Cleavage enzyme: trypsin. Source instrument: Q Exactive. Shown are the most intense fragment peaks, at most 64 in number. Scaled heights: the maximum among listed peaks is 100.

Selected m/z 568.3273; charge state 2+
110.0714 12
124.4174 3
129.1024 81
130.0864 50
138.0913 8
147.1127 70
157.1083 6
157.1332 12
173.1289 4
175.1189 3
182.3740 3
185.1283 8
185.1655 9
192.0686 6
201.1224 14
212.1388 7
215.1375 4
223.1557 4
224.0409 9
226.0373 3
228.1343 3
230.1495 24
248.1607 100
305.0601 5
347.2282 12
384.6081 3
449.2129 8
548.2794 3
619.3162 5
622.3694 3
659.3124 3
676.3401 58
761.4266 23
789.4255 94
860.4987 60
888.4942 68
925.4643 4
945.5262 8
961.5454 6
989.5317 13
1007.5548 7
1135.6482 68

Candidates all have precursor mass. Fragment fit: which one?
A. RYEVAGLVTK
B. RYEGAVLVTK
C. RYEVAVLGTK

Option A, RYEVAGLVTK.

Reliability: 99%
Peak annotations:
147.11: y1
248.16: y2
347.23: y3
449.21: b3
548.28: b4
619.32: b5
676.34: b6
789.43: b7
888.49: b8
989.53: b9
129.10: y1-H2O
130.09: y1-NH3
230.15: y2-H2O
961.55: y9-H2O
659.31: b6-NH3
761.43: a7
860.50: a8
1135.65: precursor
173.13: int(VT-CO)
201.12: int(VT)
228.13: int(VAG)